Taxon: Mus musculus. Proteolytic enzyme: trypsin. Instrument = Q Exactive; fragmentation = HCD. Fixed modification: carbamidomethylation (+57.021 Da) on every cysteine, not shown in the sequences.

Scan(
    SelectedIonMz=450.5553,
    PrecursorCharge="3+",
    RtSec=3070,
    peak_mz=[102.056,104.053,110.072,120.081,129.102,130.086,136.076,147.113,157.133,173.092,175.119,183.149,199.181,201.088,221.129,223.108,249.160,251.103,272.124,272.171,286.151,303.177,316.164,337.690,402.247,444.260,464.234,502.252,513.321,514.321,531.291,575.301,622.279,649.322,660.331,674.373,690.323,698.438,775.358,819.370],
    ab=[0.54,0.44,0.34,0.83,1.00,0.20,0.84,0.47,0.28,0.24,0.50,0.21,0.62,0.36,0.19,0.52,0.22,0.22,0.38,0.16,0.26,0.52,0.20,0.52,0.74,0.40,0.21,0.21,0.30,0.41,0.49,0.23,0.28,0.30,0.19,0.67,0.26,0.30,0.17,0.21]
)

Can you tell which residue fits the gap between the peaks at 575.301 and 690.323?
A difference of 115.022 is observed; it matches aspartate (D), residue mass 115.027.

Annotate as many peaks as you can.
y1 = 175.119, y2 = 303.177, y3 = 402.247, y4 = 531.291, y5 = 660.331, y6 = 775.358, b4 = 444.260, b5 = 575.301, b6 = 690.323, b7 = 819.370, y2-17 = 286.151, int(PAF) = 316.164, imm(E) = 102.056, imm(M) = 104.053, imm(F) = 120.081

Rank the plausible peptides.
KPAFMDEEVQR (0.99)

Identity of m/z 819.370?
The peak at m/z 819.370 is assigned to b7, which represents the first 7 residues (KPAFMDE), charge 1+.